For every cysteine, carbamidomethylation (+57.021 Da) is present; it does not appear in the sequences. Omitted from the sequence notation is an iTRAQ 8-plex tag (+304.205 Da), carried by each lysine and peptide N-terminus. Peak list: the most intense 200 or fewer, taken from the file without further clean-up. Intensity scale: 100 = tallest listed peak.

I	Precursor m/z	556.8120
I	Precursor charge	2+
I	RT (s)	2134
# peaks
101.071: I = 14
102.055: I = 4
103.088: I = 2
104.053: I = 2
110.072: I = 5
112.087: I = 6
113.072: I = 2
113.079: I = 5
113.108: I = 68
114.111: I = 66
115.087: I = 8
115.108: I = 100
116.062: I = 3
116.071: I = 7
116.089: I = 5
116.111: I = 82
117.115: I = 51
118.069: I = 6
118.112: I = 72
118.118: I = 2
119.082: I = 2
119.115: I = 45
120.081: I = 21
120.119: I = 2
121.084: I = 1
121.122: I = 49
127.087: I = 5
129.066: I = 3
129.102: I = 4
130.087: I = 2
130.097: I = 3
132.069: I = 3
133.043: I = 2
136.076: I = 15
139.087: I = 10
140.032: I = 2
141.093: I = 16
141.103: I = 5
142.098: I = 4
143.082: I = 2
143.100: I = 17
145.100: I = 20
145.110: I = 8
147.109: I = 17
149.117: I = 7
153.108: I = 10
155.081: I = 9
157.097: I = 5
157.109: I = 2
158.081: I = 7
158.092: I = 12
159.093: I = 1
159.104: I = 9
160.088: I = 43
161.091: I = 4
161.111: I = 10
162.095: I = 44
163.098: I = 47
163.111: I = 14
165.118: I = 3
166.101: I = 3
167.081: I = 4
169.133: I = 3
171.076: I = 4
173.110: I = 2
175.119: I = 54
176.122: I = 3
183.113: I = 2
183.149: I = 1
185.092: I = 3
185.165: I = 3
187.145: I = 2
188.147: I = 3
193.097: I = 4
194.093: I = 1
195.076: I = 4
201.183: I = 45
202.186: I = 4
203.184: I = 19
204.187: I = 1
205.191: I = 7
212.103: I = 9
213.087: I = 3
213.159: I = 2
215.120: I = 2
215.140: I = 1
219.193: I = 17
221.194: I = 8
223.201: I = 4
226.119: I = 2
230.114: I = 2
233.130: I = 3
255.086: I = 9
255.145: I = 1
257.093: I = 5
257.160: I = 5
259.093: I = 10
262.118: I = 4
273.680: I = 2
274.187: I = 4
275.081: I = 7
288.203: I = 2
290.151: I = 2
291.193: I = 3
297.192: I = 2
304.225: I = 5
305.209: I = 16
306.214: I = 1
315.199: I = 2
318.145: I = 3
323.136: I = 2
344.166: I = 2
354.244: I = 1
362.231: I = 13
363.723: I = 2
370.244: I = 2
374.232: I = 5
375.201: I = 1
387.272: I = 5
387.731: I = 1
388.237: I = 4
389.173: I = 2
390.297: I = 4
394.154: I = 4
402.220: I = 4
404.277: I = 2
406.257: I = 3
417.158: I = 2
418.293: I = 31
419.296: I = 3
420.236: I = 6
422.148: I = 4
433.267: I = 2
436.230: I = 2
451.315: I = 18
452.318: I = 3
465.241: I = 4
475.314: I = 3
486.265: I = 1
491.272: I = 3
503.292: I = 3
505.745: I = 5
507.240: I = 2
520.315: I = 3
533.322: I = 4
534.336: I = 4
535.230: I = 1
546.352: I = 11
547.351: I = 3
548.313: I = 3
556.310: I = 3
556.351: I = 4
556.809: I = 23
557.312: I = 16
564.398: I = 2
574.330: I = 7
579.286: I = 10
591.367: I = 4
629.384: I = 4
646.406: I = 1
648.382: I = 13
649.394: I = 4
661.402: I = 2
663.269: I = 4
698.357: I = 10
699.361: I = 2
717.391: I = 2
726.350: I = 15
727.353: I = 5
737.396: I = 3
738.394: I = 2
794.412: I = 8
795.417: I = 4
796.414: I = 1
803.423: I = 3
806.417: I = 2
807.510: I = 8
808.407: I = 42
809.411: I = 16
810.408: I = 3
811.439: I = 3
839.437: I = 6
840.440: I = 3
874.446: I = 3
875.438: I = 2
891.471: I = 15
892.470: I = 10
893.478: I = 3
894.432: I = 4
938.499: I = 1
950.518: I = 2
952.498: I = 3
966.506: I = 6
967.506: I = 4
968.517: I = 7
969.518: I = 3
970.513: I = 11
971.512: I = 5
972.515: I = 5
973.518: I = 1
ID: CGGFLVR
Estimated confidence: 0.90
PTMs: only the fixed ones
Elemental formula: C42[13C]7H81N14[15N]O12S
Theoretical neutral mass: 1111.6115 Da
Precursor error: -1.8 ppm
Intensity explained: 42%
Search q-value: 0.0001
Species: Homo sapiens
Residues the ladder does not order: none
Matched peaks:
m/z 115.11: reporter ion
m/z 116.11: reporter ion
m/z 118.11: reporter ion
m/z 113.11: reporter ion
m/z 114.11: reporter ion
m/z 175.12: y1
m/z 117.12: reporter ion
m/z 121.12: reporter ion
m/z 119.12: reporter ion
m/z 556.81: parent++
m/z 557.31: parent++ isotope
m/z 726.35: b4
m/z 648.38: y6
m/z 158.09: y1-NH3
m/z 579.29: b3
m/z 698.36: a4
m/z 574.33: y5-NH3
m/z 839.44: b5
m/z 112.09: imm R-NH3
m/z 387.27: y3
m/z 257.16: y2-NH3
m/z 727.35: b4 isotope
m/z 591.37: y5
m/z 274.19: y2
m/z 465.24: b1
m/z 534.34: y4
m/z 840.44: b5 isotope
m/z 176.12: y1 isotope
m/z 811.44: a5
m/z 699.36: a4 isotope
m/z 370.24: y3-NH3
m/z 120.12: reporter ion
m/z 133.04: imm C(cam)
m/z 118.12: reporter ion
m/z 157.11: y1-H2O
m/z 938.50: b6
Probable co-eluting peptide: IQTQPGYANTLR, 3+, precursor 555.98. Ions: y2 288.20, y4 503.29, b2 546.35, y6 737.40, y7 794.41, y8 891.47

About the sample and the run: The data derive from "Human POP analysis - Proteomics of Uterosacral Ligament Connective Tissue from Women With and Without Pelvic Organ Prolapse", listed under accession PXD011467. Source species: Homo sapiens. Sample conditions: material: uterosacral ligament connective tissue. Digestion enzyme: trypsin. Recorded on Q Exactive.